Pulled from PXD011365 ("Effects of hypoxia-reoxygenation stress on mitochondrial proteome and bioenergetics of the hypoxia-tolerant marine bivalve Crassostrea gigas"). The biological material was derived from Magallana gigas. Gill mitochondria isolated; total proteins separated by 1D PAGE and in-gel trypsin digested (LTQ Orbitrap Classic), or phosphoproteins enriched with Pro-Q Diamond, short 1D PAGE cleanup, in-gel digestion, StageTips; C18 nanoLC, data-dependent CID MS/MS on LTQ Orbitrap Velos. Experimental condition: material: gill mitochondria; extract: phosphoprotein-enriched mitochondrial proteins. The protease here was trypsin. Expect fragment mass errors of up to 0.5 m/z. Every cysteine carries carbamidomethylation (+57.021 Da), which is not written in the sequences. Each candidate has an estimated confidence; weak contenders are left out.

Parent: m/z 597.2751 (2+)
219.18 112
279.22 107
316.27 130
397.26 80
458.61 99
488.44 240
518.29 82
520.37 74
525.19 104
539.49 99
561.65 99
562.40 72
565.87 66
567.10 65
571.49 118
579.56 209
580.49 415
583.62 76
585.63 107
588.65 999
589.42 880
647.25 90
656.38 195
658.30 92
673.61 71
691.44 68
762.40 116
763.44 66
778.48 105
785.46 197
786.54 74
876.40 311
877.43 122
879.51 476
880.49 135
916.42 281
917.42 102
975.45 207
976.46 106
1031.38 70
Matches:
1) AFVNDEDLDR (confidence 0.99)
Modifications: none
Theoretical neutral mass: 1192.5360 Da
Error: -0.3 ppm
Intensity explained: 35%
Cleavages seen: 5 of 9
Residues whose order the peaks leave open: A1-F2, D7-R10
Explained peaks: 518.29 = y4, 647.25 = y5, 762.40 = y6, 876.40 = y7, 975.45 = y8, 488.44 = y8^2, 219.18 = b2, 658.30 = b6-H2O, 588.65 = precursor-H2O^2, 877.43 = y7 M+1, 976.46 = y8 M+1